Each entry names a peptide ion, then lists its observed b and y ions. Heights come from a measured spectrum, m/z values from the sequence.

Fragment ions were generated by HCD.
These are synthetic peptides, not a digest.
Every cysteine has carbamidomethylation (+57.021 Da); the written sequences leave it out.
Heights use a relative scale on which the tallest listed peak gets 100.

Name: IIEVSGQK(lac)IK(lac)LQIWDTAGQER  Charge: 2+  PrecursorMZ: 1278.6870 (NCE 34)
175.119=84 "y1"
227.175=43 "b2"
304.162=36 "y2"
356.218=94 "b3"
489.242=93 "y4"
661.326=78 "y6"
776.353=52 "y7"
962.433=100 "y8"
1203.575=79 "y10"
1316.659=50 "y11"
1516.775=46 "y12"

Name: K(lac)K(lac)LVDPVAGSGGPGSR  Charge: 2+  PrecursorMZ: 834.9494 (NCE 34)
175.119=12 "y1"
401.239=42 "b2"
416.225=3 "y4"
471.244=2 "y11^2"
473.247=1 "y5"
514.324=31 "b3"
530.268=3 "y6"
613.392=4 "b4"
617.300=3 "y7"
674.322=9 "y8"
728.419=4 "b5"
745.359=14 "y9"
844.427=3 "y10"
941.480=100 "y11"
1056.507=29 "y12"
1155.575=17 "y13"
1268.659=27 "y14"
1468.775=3 "y15"

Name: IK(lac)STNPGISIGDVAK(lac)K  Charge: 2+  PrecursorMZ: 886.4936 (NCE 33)
147.113=14 "y1"
314.207=49 "b2"
347.229=18 "y2"
401.239=18 "b3"
418.266=13 "y3"
502.287=3 "b4"
517.334=13 "y4"
578.832=7 "y11^2"
616.330=7 "b5"
689.383=27 "y6"
802.467=9 "y7"
883.488=4 "b8"
889.499=42 "y8"
1002.583=6 "y9"
1059.604=14 "y10"
1156.657=100 "y11"
1270.700=11 "y12"
1371.748=8 "y13"
1458.780=34 "y14"

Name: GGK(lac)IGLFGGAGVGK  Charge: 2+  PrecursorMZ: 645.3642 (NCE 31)
115.050=2 "b2"
147.113=3 "y1"
204.134=14 "y2"
303.203=4 "y3"
315.166=100 "b3"
360.224=8 "y4"
403.232=1 "y9^2"
428.250=4 "b4"
431.261=4 "y5"
485.272=6 "b5"
488.283=5 "y6"
488.285=5 "y11^2"
494.267=1 "b11^2"
545.304=18 "y7"
588.343=1 "y12^2"
598.356=2 "b6"
616.854=1 "y13^2"
692.373=21 "y8"
745.424=1 "b7"
802.446=1 "b8"
805.457=6 "y9"
862.478=44 "y10"
975.562=17 "y11"
987.526=1 "b11"
1143.616=1 "b13"

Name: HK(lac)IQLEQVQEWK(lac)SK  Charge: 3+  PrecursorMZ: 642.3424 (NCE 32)
147.113=61 "y1"
234.145=40 "y2"
290.166=29 "b4^2"
310.674=5 "y4^2"
338.182=48 "b2"
346.708=23 "b5^2"
375.195=36 "y5^2"
411.229=13 "b6^2"
434.261=30 "y3"
439.224=10 "y6^2"
451.266=8 "b3"
488.759=7 "y7^2"
524.793=5 "b8^2"
579.325=66 "b4"
620.340=29 "y4"
653.344=7 "b10^2"
692.409=50 "b5"
749.383=54 "y5"
821.452=36 "b6"
846.441=3 "b12^2"
877.441=100 "y6"
894.481=5 "y13^2"
949.510=40 "b7"
976.510=17 "y7"
1048.579=11 "b8"
1104.568=21 "y8"
1233.611=2 "y9"
1305.680=1 "b10"

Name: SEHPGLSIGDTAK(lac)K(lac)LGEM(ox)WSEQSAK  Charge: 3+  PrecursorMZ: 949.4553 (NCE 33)
147.113=21 "y1"
217.082=7 "b2"
218.150=29 "y2"
305.182=39 "y3"
354.141=31 "b3"
433.241=32 "y4"
508.215=5 "b5"
562.283=26 "y5"
621.299=24 "b6"
649.315=66 "y6"
683.336=5 "b13^2"
708.331=18 "b7"
783.394=12 "b14^2"
821.415=19 "b8"
835.394=48 "y7"
839.936=4 "b15^2"
878.437=6 "b9"
982.430=25 "y8"
993.464=25 "b10"
1094.511=17 "b11"
1111.472=16 "y9"
1165.548=35 "b12"
1168.494=100 "y10"
1281.578=45 "y11"
1365.664=59 "b13"
1481.694=20 "y12"
1565.781=19 "b14"

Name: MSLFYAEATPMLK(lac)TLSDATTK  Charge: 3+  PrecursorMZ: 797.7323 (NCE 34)
147.113=60 "y1"
248.160=19 "y2"
332.164=29 "b3"
349.208=16 "y3"
420.245=20 "y4"
535.272=15 "y5"
622.304=50 "y6"
689.368=32 "y12^2"
735.388=42 "y7"
836.436=100 "y8"
842.375=17 "b7"
1014.460=16 "b9"
1036.552=49 "y9"
1149.636=21 "y10"
1377.729=35 "y12"

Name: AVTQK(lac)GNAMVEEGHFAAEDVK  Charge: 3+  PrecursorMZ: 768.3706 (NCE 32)
147.113=41 "y1"
171.113=99 "b2"
246.181=100 "y2"
272.160=22 "b3"
281.148=1 "y5^2"
329.182=10 "b6^2"
361.208=10 "y3"
386.203=4 "b7^2"
400.219=8 "b4"
458.730=3 "y8^2"
487.242=2 "b9^2"
490.251=6 "y4"
551.762=6 "y10^2"
561.288=23 "y5"
600.335=14 "b5"
601.298=3 "b11^2"
616.283=9 "y11^2"
632.325=14 "y6"
657.357=3 "b6"
665.817=7 "y12^2"
665.819=7 "b12^2"
694.330=18 "b13^2"
731.338=31 "y13^2"
766.856=10 "y14^2"
771.400=1 "b7"
779.393=22 "y7"
823.878=15 "y15^2"
842.437=1 "b8"
852.388=39 "y16^2"
916.452=6 "y8"
973.474=29 "y9"
973.477=29 "b9"
1016.476=2 "y18^2"
1029.465=1 "b19^2"
1067.000=11 "y19^2"
1102.516=18 "y10"
1231.559=15 "y11"
1330.627=18 "y12"
1330.631=18 "b12"
1461.668=12 "y13"
1532.705=6 "y14"
1703.769=1 "y16"

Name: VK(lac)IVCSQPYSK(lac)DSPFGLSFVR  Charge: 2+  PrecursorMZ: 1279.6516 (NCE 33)
175.119=16 "y1"
274.187=3 "y2"
300.192=100 "b2"
413.276=66 "b3"
421.256=7 "y3"
508.288=14 "y4"
512.344=15 "b4"
621.372=3 "y5"
678.393=10 "y6"
836.422=3 "y14^2"
922.515=23 "y8"
1009.547=44 "y9"
1124.573=16 "y10"
1324.690=9 "y11"
1411.722=14 "y12"
1574.785=6 "y13"
1671.838=60 "y14"
1799.896=3 "y15"
1886.928=11 "y16"

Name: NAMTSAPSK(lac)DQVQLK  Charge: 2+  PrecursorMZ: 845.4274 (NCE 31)
147.113=12 "y1"
186.087=41 "b2"
260.197=6 "y2"
317.128=28 "b3"
388.255=12 "y3"
418.175=12 "b4"
487.324=11 "y4"
505.208=3 "b5"
509.282=2 "y8^2"
557.809=22 "y9^2"
576.245=6 "b6"
593.327=6 "y10^2"
602.269=1 "b11^2"
615.382=12 "y5"
673.297=1 "b7"
730.409=13 "y6"
772.375=1 "b14^2"
788.406=1 "y14^2"
930.525=5 "y7"
1017.557=5 "y8"
1075.472=1 "b10"
1114.610=100 "y9"
1185.647=16 "y10"
1272.679=25 "y11"
1373.727=25 "y12"
1504.768=4 "y13"

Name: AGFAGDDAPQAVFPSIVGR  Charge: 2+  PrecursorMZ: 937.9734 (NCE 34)
175.119=50 "y1"
232.140=20 "y2"
276.134=20 "b3"
331.209=8 "y3"
347.171=5 "b4"
628.378=41 "y6"
634.247=5 "b7"
775.446=48 "y7"
945.552=18 "y9"
1073.610=5 "y10"
1170.663=100 "y11"
1241.700=10 "y12"
1356.727=10 "y13"
1528.775=8 "y15"

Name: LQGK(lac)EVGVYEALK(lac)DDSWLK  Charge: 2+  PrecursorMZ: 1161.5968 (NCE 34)
147.113=23 "y1"
242.150=69 "b2"
260.197=23 "y2"
299.171=32 "b3"
446.276=25 "y3"
499.287=25 "b4"
533.308=62 "y4"
628.330=17 "b5"
648.335=52 "y5"
727.398=10 "b6"
763.362=58 "y6"
784.420=7 "b7"
883.488=8 "b8"
963.478=70 "y7"
1076.562=41 "y8"
1147.599=62 "y9"
1276.642=41 "y10"
1439.705=100 "y11"
1538.774=19 "y12"
1595.795=94 "y13"
1694.864=39 "y14"
1823.906=13 "y15"

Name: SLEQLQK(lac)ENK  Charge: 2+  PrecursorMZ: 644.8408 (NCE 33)
147.113=51 "y1"
201.123=100 "b2"
261.156=41 "y2"
330.166=52 "b3"
390.198=24 "y3"
416.232=5 "y6^2"
458.225=27 "b4"
544.783=4 "y8^2"
571.309=14 "b5"
590.314=82 "y4"
699.367=11 "b6"
718.373=58 "y5"
831.457=99 "y6"
899.483=5 "b7"
959.516=51 "y7"
1088.558=93 "y8"

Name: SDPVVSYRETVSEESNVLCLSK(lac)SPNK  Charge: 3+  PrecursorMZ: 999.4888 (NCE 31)
131.081=5 "y2^2"
147.113=22 "y1"
203.066=17 "b2"
261.156=35 "y2"
300.119=15 "b3"
358.208=82 "y3"
399.187=41 "b4"
445.241=93 "y4"
498.256=36 "b5"
585.288=9 "b6"
617.309=2 "b11^2"
645.357=34 "y5"
660.825=2 "b12^2"
709.869=3 "y12^2"
732.389=100 "y6"
789.868=28 "b14^2"
833.384=7 "b15^2"
838.912=1 "y14^2"
845.473=51 "y7"
890.405=4 "b16^2"
904.452=7 "b8"
939.939=30 "b17^2"
1033.495=10 "b9"
1047.007=5 "y18^2"
1134.543=5 "b10"
1233.611=31 "b11"
1250.105=7 "y21^2"
1320.129=8 "b23^2"
1320.643=8 "b12"
1349.174=8 "y23^2"
1449.686=4 "b13"
1578.728=10 "b14"
1665.760=2 "b15"
1779.803=2 "b16"
1991.956=2 "b18"